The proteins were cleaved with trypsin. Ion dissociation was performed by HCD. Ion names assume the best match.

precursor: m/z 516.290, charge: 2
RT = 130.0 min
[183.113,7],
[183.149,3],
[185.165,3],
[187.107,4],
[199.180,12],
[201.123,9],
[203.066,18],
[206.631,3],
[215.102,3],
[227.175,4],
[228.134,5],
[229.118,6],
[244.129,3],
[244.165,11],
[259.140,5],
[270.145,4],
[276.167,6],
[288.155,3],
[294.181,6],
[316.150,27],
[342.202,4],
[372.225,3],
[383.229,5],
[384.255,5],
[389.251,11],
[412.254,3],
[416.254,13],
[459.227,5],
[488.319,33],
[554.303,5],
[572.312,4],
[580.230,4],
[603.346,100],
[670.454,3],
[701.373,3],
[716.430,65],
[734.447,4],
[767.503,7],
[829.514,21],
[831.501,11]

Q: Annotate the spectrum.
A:
m/z 187.107: int. DV-CO
m/z 199.180: int. LI-CO
m/z 201.123: int. DL-CO
m/z 203.066: b2
m/z 215.102: int. DV
m/z 227.175: int. LI
m/z 229.118: int. DL
m/z 259.140: y2-NH3
m/z 276.167: y2
m/z 288.155: a3
m/z 316.150: b3
m/z 342.202: int. DLI
m/z 372.225: y3-NH3
m/z 389.251: y3
m/z 488.319: y4
m/z 603.346: y5
m/z 716.430: y6
m/z 829.514: y7

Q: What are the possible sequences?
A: {"SDLIDVLTR": "99%"}

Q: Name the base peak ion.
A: The ion y5 gives the peak at m/z 603.346; it corresponds to the last 5 residues (DVLTR), charge 1+.